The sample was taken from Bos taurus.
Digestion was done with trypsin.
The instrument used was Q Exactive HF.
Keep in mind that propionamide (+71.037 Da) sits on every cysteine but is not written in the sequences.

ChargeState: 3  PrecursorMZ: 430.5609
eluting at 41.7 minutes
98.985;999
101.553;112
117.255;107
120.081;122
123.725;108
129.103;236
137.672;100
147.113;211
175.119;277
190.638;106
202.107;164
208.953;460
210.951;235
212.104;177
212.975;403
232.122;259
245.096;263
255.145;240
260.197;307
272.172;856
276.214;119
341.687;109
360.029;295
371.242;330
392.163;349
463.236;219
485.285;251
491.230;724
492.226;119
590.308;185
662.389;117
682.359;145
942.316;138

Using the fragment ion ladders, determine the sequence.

Precursor at m/z 430.5609 and 3+, hence neutral mass 1288.661 Da.

The y ladder begins at 19.018 (water plus a proton) and is read from the C-terminus:
y1 175.119: +156.101 = R
y2 272.172: +97.053 = P
y3 371.242: +99.070 = V
y4 485.285: +114.043 = N
Subtracting the last y ion from MH+: 804.38 = residues not identified by this step

From a start of one proton (1.007), the b ions read from the N-terminal end:
b2 245.096: +244.089 = possibly D + E, or M(+15.99) + P (order not shown)
b3 392.163: +147.067 = F
b4 491.230: +99.067 = V
b5 590.308: +99.078 = V

The complement of y 485.285 lies 215.08 from b 590.308: possibly N + T, or Q + S (order not shown)

Putting the steps together: [244.089 Da]FVV[215.08 Da]NVPR. This is not a full sequence.

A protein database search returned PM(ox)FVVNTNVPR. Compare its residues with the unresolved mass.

244.089: PM(ox), 244.088 by calculation
215.08: NT, 215.091 by calculation
Peptide mass: 1288.660 Da (calculated).

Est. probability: 99%
Peak identities: [(175.119, "y1"), (272.172, "y2"), (371.242, "y3"), (485.285, "y4"), (245.096, "b2"), (392.163, "b3"), (491.230, "b4"), (590.308, "b5"), (255.145, "y2-NH3"), (682.359, "y6-H2O"), (341.687, "y6-H2O(2+)"), (463.236, "a4"), (120.081, "F immonium")]